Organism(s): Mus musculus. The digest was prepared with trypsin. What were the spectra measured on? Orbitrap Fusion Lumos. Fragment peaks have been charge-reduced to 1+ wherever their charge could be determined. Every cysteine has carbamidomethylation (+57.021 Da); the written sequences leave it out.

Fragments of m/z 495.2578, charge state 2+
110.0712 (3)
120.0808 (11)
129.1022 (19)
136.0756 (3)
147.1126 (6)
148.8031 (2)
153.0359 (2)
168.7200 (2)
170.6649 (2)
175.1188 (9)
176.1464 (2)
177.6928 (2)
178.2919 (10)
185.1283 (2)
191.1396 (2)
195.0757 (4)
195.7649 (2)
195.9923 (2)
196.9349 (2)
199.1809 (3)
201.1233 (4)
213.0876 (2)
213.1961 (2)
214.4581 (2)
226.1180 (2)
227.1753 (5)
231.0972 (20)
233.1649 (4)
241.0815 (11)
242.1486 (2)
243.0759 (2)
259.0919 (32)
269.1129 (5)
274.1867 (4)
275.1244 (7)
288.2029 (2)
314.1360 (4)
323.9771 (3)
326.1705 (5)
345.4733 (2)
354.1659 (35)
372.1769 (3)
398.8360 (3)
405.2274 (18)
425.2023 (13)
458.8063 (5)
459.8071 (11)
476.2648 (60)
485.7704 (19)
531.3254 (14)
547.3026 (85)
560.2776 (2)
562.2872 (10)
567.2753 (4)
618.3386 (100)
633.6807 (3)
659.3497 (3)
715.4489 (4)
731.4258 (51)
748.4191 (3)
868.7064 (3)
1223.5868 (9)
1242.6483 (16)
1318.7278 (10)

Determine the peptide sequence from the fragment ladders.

The precursor's neutral mass is 988.501 Da, given m/z 495.2578 and charge 2+.

y series, C-terminal end first, starting from the mass of water plus a proton (19.018):
y1 175.1188: +156.1010 = R
y2 274.1867: +99.0679 = V
y3 405.2274: +131.0407 = M
y4 476.2648: +71.0374 = A
y5 547.3026: +71.0378 = A
y6 618.3386: +71.0360 = A
y7 731.4258: +113.0872 = L/I
Beyond the last y ion, up to the whole peptide (MH+): 258.08 = a gap consistent with E + E

Reading from the N-terminal end, the b series starts at a proton (1.007):
b2 259.0919: +258.0846 = a gap consistent with E + E
b3 372.1769: +113.0850 = L/I

These singly charged ions give only part of the sequence: {258.0846}LAAAMVR. Mass does not tell L from I, so L stands for either.

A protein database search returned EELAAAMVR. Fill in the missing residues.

EE accounts for the 258.0846 gap (calc. 258.085).
Its calculated mass is 988.501 Da, and the precursor gives 988.501.

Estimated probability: 99%
What each peak is:
175.1188	y(1)
274.1867	y(2)
405.2274	y(3)
476.2648	y(4)
547.3026	y(5)
618.3386	y(6)
731.4258	y(7)
259.0919	b(2)
372.1769	b(3)
241.0815	b(2)-18
354.1659	b(3)-18
425.2023	b(4)-18
567.2753	b(6)-18
231.0972	a(2)
185.1283	int. LA